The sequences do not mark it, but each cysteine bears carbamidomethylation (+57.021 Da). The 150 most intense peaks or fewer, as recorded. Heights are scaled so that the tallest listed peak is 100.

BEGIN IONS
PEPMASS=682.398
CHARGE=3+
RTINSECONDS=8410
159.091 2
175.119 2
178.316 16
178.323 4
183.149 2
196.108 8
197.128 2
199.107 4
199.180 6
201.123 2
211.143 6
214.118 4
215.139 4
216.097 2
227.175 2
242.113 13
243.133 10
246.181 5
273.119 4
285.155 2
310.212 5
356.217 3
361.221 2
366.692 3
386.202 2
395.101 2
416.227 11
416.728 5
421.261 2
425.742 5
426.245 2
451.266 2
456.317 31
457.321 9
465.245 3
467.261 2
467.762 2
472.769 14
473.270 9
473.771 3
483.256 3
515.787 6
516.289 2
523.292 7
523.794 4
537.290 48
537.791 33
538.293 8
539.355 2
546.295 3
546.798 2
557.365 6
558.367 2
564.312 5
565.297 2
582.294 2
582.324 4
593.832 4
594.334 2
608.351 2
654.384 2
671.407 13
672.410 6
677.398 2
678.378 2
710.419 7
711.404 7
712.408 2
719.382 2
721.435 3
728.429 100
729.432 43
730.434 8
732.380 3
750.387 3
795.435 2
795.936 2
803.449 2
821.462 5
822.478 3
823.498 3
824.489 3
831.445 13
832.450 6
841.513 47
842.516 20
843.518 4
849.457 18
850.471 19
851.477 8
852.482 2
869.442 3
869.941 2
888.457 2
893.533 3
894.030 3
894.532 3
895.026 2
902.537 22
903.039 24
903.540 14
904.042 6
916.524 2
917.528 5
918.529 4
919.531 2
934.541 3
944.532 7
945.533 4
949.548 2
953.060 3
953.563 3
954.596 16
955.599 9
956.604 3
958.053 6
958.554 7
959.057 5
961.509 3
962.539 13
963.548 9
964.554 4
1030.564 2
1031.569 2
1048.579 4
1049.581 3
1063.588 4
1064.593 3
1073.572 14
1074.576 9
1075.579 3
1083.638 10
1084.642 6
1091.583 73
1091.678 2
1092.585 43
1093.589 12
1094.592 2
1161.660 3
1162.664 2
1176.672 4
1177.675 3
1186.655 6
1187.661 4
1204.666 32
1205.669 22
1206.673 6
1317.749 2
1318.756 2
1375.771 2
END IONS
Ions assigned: 246.181 [y(2) +VK], 456.317 [y(4) +PL], 557.365 [y(5) +T], 671.407 [y(6) +N], 728.429 [y(7) +G], 841.513 [y(8) +I], 421.261 [y(8)^2], 954.596 [y(9) +L], 1083.638 [y(10) +E], 902.537 [y(17)^2], 953.060 [y(18)^2 +T], 242.113 [b(2) +[Carbamyl]-PT], 582.294 [b(5) +PSR], 750.387 [b(7) +PA], 849.457 [b(8) +V], 962.539 [b(9) +L], 1091.583 [b(10) +E], 546.295 [b(10)^2], 1204.666 [b(11) +L], 1317.749 [b(12) +I], 795.435 [b(15)^2 +GNT], 539.355 [y(5)-H2O], 654.384 [y(6)-NH3], 710.419 [y(7)-H2O], 711.404 [y(7)-NH3], 823.498 [y(8)-H2O], 824.489 [y(8)-NH3], 893.533 [y(17)-H2O^2], 732.380 [b(7)-H2O], 366.692 [b(7)-H2O^2], 831.445 [b(8)-H2O], 416.227 [b(8)-H2O^2], 944.532 [b(9)-H2O], 472.769 [b(9)-H2O^2], 1073.572 [b(10)-H2O], 537.290 [b(10)-H2O^2], 1186.655 [b(11)-H2O], 593.832 [b(11)-H2O^2], 214.118 [a(2)], 821.462 [a(8)], 934.541 [a(9)], 1063.588 [a(10)], 1176.672 [a(11)], 183.149 [int(PL-CO)], 199.107 [int(TP)], 199.180 [int(LI-CO)], 211.143 [int(PL)], 215.139 [int(LE-CO)], 216.097 [int(NT)], 227.175 [int(LI)], 243.133 [int(LE)], 273.119 [int(GNT)], 285.155 [int(IGN)], 310.212 [int(PLV)], 356.217 [int(LEL)], 386.202 [int(IGNT)], 608.351 [int(PSRPAV)], 416.728 [b(8)-H2O^2 M+1], 457.321 [y(4) M+1], 473.270 [b(9)-H2O^2 M+1], 473.771 [b(9)-H2O^2 M+2], 537.791 [b(10)-H2O^2 M+1], 538.293 [b(10)-H2O^2 M+2], 546.798 [b(10)^2 M+1], 558.367 [y(5) M+1], 594.334 [b(11)-H2O^2 M+1], 672.410 [y(6) M+1], 712.408 [y(7)-NH3 M+1], 729.432 [y(7) M+1], 730.434 [y(7) M+2], 795.936 [b(15)^2 M+1], 832.450 [b(8)-H2O M+1], 842.516 [y(8) M+1], 843.518 [y(8) M+2], 894.030 [y(17)-H2O^2 M+1], 894.532 [y(17)-H2O^2 M+2], 895.026 [y(17)-H2O^2 M+3], 903.039 [y(17)^2 M+1], 903.540 [y(17)^2 M+2], 904.042 [y(17)^2 M+3], 945.533 [b(9)-H2O M+1], 953.563 [y(18)^2 M+1], 955.599 [y(9) M+1], 956.604 [y(9) M+2], 963.548 [b(9) M+1], 964.554 [b(9) M+2], 1064.593 [a(10) M+1], 1074.576 [b(10)-H2O M+1], 1075.579 [b(10)-H2O M+2], 1084.642 [y(10) M+1], 1092.585 [b(10) M+1], 1093.589 [b(10) M+2], 1094.592 [b(10) M+3], 1177.675 [a(11) M+1], 1187.661 [b(11)-H2O M+1], 1205.669 [b(11) M+1], 1206.673 [b(11) M+2], 1318.756 [b(12) M+1]
First choice: [Carbamyl]-PTPSRPAVLELIGNTPLVK (85%) / anything else (15%)
Elemental formula: C92H157N25O27
Backbone bonds with an ion: 13 of 18
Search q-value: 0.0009
Order taken from the database: P3-R5, P6-A7, P16-L17, V18-K19

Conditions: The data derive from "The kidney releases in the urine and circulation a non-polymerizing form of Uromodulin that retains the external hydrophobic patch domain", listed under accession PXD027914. Sample details: organism: Homo sapiens; method: Orbitrap Fusion Lumos, trypsin digest, EThcD. The protease here was trypsin. MS/MS fragmentation: HCD.